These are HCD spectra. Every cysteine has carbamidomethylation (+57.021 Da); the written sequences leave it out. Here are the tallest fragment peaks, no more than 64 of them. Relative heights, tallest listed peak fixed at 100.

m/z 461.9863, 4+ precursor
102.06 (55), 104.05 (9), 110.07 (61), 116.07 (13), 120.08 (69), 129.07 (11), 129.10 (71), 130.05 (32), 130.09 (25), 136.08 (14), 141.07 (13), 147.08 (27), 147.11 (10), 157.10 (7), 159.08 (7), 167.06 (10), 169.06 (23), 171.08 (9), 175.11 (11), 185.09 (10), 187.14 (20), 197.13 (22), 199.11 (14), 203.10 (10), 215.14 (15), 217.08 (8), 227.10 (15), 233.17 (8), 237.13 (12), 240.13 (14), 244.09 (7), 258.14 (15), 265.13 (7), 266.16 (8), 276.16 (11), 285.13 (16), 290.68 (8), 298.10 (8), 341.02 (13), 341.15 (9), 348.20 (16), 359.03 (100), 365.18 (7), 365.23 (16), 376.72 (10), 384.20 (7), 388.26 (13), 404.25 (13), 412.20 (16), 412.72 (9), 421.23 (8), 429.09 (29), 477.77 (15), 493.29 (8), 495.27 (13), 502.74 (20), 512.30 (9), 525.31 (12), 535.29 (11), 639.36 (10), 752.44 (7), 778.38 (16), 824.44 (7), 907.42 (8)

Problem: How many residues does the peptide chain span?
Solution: The peptide is 15 residues long.

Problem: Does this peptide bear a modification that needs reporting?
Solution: No modifications to list.

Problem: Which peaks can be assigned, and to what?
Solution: 147.11 is y1; 276.16 is y2; 404.25 is y3; 535.29 is y4; 778.38 is y6; 907.42 is y7; 502.74 is y8^2; 365.23 is b3; 512.30 is b4; 421.23 is b7^2; 129.10 is y1-H2O; 130.09 is y1-NH3; 258.14 is y2-H2O; 348.20 is b3-NH3; 495.27 is b4-NH3; 824.44 is b7-NH3; 412.72 is b7-NH3^2; 341.15 is internal PEN; 384.20 is internal VHF; 102.06 is imm. E; 104.05 is imm. M; 110.07 is imm. H; 120.08 is imm. F

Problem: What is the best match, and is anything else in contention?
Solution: KVHFLTDPENEMKEK [very strong, 99%]

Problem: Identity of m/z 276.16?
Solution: Identity of m/z 276.16: y2 - the last 2 residues (EK), charge 1+.

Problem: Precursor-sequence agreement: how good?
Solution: The computed m/z is 461.9857; the error is therefore +1.2 ppm.

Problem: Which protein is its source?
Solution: Tumor necrosis factor alpha-induced protein 3 (TNFAIP3, P21580), residues 287 to 301.